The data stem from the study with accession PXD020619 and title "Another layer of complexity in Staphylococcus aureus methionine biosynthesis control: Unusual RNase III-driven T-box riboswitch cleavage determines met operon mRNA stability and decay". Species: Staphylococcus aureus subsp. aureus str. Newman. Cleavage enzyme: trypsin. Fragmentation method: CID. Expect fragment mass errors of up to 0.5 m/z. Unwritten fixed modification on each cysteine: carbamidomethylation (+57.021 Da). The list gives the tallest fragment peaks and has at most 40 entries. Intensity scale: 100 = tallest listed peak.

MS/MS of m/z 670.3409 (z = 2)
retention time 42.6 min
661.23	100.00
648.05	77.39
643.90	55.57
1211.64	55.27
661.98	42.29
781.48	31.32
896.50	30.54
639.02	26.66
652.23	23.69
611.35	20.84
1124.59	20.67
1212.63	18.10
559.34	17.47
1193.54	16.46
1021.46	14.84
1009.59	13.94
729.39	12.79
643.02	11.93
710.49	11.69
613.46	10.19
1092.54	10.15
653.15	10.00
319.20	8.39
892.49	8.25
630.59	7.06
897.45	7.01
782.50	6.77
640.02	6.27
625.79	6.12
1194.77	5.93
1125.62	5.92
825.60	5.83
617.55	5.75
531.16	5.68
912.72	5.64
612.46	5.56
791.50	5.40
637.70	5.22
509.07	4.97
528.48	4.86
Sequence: KSDIDAVYEATK (high, 99%)
Mods: none; Theoretical neutral mass: 1338.6667 Da; Backbone bonds with an ion: 11 of 11; From protein: 2-isopropylmalate synthase (leuA, A6QIQ3); Species: Staphylococcus aureus; Measured neutral mass: 1338.667 Da
Marked peaks:
661.23	100.00 <p-H2O(2+)>
648.05	77.39 <?>
643.90	55.57 <?>
1211.64	55.27 <y11>
661.98	42.29 <?>
781.48	31.32 <y7>
896.50	30.54 <y8>
639.02	26.66 <?>
652.23	23.69 <?>
611.35	20.84 <y5>
1124.59	20.67 <y10>
1212.63	18.10 <y11 iso1>
559.34	17.47 <b5>
1193.54	16.46 <b11>
1021.46	14.84 <b9>
1009.59	13.94 <y9>
729.39	12.79 <b7>
643.02	11.93 <?>
710.49	11.69 <y6>
613.46	10.19 <?>
1092.54	10.15 <b10>
653.15	10.00 <?>
319.20	8.39 <y3>
892.49	8.25 <b8>
630.59	7.06 <?>
897.45	7.01 <y8 iso1>
782.50	6.77 <y7 iso1>
640.02	6.27 <?>
625.79	6.12 <?>
1194.77	5.93 <?>
1125.62	5.92 <y10 iso1>
825.60	5.83 <?>
617.55	5.75 <?>
531.16	5.68 <?>
912.72	5.64 <?>
612.46	5.56 <?>
791.50	5.40 <?>
637.70	5.22 <?>
509.07	4.97 <?>
528.48	4.86 <?>